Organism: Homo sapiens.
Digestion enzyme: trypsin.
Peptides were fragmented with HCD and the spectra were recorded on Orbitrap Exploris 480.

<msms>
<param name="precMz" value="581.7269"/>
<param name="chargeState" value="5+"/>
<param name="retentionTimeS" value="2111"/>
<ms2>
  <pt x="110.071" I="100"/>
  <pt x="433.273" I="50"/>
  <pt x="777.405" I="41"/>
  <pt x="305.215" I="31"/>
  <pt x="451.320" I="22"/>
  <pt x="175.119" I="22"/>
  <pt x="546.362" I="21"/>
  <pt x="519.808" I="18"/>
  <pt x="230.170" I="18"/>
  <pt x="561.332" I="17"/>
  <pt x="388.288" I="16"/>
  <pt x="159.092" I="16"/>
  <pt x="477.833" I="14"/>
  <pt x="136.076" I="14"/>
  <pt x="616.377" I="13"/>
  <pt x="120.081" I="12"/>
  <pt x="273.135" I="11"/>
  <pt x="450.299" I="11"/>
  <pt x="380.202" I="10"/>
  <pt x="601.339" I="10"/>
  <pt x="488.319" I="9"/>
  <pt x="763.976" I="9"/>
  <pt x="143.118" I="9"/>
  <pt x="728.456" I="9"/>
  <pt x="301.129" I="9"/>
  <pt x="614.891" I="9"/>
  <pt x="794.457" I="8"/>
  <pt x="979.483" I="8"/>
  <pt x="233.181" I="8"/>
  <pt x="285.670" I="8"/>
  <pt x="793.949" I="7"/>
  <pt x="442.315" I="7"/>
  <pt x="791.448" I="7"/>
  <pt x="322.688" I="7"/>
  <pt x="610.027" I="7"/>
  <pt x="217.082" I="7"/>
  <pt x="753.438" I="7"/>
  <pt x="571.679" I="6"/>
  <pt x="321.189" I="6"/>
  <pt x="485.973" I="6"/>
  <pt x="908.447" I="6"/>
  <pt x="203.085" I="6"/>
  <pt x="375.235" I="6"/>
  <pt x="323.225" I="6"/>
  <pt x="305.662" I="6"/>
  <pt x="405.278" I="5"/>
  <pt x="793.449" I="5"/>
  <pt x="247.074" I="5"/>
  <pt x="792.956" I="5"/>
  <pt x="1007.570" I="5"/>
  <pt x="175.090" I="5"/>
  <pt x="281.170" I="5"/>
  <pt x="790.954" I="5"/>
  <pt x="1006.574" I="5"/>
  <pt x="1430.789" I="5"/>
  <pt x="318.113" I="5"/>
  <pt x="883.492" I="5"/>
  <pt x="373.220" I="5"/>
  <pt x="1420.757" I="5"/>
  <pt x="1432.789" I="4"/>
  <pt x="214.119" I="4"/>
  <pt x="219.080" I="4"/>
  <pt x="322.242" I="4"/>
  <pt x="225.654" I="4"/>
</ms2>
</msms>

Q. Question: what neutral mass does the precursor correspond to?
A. 2903.598 Da, obtained as 5 × (m/z − 1.00728).

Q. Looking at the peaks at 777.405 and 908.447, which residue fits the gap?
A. A difference of 131.042 is observed; it matches methionine (M), residue mass 131.040.

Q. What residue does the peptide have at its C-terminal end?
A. K = lysine.

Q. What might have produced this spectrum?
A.
* (tmtpro)-QQTDMAVNWAGGLHHAK(tmtpro)K(tmtpro) [secure]

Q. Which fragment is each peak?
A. 451.320 (y1) | 442.315 (y2^2) | 477.833 (y3^2) | 546.362 (y4^2) | 614.891 (y5^2) | 728.456 (y8^2) | 485.973 (y8^3) | 763.976 (y9^2) | 571.679 (y10^3) | 433.273 (b1) | 561.332 (b2) | 777.405 (b4) | 908.447 (b5) | 979.483 (b6) | 405.278 (a1) | 175.090 (internal MA-28) | 203.085 (internal MA) | 214.119 (internal VN) | 217.082 (internal TD) | 219.080 (internal DM-28) | 247.074 (internal DM) | 273.135 (internal NW-28) | 301.129 (internal NW) | 318.113 (internal DMA) | 110.071 (imm H) | 159.092 (imm W) | 305.215 (cleaved tag)